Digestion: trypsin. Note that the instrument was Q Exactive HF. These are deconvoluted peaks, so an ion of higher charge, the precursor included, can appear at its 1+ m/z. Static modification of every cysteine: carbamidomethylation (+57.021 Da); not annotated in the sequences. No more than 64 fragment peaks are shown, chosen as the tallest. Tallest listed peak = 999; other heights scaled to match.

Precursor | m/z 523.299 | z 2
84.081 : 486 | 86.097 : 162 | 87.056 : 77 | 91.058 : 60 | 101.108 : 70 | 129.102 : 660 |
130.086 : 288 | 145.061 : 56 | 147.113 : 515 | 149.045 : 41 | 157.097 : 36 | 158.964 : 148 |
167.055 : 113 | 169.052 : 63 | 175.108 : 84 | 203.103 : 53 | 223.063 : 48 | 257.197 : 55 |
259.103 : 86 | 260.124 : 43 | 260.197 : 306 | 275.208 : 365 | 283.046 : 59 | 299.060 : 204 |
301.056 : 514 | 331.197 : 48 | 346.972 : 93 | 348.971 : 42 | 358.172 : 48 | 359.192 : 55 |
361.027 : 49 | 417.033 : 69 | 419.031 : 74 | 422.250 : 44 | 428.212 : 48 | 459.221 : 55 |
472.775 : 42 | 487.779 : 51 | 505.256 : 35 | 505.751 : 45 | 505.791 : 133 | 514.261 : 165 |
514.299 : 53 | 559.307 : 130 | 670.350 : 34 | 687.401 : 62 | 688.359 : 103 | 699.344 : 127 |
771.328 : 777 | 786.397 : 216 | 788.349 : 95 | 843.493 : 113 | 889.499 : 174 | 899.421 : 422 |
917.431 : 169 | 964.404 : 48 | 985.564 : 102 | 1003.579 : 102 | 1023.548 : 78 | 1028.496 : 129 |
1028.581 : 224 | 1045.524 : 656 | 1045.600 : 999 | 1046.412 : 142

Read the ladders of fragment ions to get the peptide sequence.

The precursor ion at m/z 523.299 carries charge 2+, so its neutral mass is 1044.583 Da.

y ladder (C-terminus first), start = water + proton (19.018):
y1 147.113: +128.095 = K
y2 260.197: +113.084 = L/I
y(n) 559.307: +299.110 = a gap, left open
y(n) 687.401: +128.094 = K
y(n) 843.493: +156.092 = a gap (could be R, or G + V, in either order)
Last y ion to MH+: 202.10 = a gap consistent with T + T

In the b series, reading runs from the N-terminus and begins at a proton (1.007):
b2 203.103: +202.096 = a gap (could be A + M, or T + T, in either order)
b3 260.124: +57.021 = G
b4 359.192: +99.068 = V
b(n) 786.397: +427.205 = a gap, left open
Going from the last b ion to the whole peptide (MH+ minus water): 241.18 = a gap (could be K + L/I, in either order)

That gives [202.096]GVK[299.110]LK; these steps do not settle the rest. Any L could be I.

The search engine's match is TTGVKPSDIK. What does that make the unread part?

The gap of 202.096 is TT, calculated 202.095.
The gap of 299.110 is PSD, calculated 299.112.
Calculated mass 1044.582 Da; observed 1044.583 Da.

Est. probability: 99%
Ions assigned: [(147.113, "y1"), (260.197, "y2"), (559.307, "y5"), (687.401, "y6"), (843.493, "y8"), (422.250, "y8++"), (472.775, "y9++"), (203.103, "b2"), (260.124, "b3"), (359.192, "b4"), (786.397, "b8"), (129.102, "y1-H2O"), (130.086, "y1-NH3"), (175.108, "a2"), (331.197, "a4"), (428.212, "internal KPSD"), (84.081, "imm(K-NH3)"), (86.097, "imm(L/I)"), (101.108, "imm(K)")]